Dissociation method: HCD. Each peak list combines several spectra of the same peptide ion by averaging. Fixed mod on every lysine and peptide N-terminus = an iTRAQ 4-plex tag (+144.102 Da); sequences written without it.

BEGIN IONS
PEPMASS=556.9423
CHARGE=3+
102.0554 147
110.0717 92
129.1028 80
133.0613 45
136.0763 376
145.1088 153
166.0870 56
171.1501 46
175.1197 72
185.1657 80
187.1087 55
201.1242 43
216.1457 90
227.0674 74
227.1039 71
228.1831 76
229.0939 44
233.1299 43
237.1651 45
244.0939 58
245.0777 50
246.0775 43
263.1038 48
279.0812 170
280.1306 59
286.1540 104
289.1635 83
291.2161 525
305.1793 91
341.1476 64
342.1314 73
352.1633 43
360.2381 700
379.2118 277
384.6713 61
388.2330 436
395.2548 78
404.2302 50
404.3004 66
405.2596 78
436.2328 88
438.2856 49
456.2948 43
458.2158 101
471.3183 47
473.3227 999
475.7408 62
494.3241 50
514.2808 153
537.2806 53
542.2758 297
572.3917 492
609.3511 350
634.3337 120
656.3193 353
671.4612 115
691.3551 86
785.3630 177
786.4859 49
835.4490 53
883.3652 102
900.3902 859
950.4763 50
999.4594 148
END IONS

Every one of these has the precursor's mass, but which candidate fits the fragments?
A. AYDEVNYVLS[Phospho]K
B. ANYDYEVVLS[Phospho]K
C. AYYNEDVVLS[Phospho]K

C; AYYNEDVVLS[Phospho]K. b and y ions with a match: 6 for A, 6 for B and 10 for C.

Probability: 0.99
Assigned peaks:
291.22 → y1
458.22 → y2
286.15 → y3²⁺
216.15 → b1
379.21 → b2
542.28 → b3
656.32 → b4
785.36 → b5
900.39 → b6
999.46 → b7
360.24 → y2-H3PO4
473.32 → y3-H3PO4
237.17 → y3-H3PO4²⁺
572.39 → y4-H3PO4
671.46 → y5-H3PO4
786.49 → y6-H3PO4
883.37 → b6-NH3
514.28 → a3
227.07 → int(ED-H2O)
244.09 → int(NE)
245.08 → int(ED)
102.06 → Imm-E
136.08 → Imm-Y
145.11 → intact tag